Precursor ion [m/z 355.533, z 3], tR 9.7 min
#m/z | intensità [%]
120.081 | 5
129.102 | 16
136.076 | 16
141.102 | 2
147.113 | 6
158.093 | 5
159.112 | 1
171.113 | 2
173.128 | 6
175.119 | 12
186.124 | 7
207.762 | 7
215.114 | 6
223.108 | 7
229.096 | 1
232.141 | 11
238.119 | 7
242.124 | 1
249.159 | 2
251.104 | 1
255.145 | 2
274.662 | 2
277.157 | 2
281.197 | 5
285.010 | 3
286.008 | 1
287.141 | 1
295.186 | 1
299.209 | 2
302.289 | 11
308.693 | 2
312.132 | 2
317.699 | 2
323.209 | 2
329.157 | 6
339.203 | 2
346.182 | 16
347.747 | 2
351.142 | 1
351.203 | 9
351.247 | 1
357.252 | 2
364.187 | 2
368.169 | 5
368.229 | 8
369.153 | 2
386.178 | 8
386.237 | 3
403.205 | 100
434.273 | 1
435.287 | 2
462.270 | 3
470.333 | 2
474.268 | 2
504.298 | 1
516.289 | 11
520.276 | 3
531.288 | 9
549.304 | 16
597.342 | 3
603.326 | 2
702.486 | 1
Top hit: GKLYSLGNGR, 0.99
Formula: C46H77N15O14
Protein: 2',3'-cyclic-nucleotide 3'-phosphodiesterase (CNP, P09543)
Protein positions: 370-379
Taxon: Homo sapiens
Measured neutral mass: 1063.577 Da
Residues the ladder does not order: G1-K2
Explained peaks: 175.12 is y_1, 232.14 is y_2, 346.18 is y_3, 403.21 is y_4, 516.29 is y_5, 603.33 is y_6, 186.12 is b_2, 299.21 is b_3, 462.27 is b_4, 549.30 is b_5, 158.09 is y_1-NH3, 215.11 is y_2-NH3, 329.16 is y_3-NH3, 386.18 is y_4-NH3, 281.20 is b_3-H2O, 141.10 is b_3-H2O²⁺, 531.29 is b_5-H2O, 351.20 is b_7-H2O²⁺, 171.11 is internal-LG, 223.11 is internal-YS-CO, 249.16 is internal-LY-CO, 251.10 is internal-YS, 277.16 is internal-LY, 364.19 is internal-LYS, 136.08 is Y immonium

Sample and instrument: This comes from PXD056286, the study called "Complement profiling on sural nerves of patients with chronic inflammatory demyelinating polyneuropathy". The sample comes from Homo sapiens. The peptides result from digestion with trypsin. MS/MS on Q Exactive HF, fragmentation by HCD.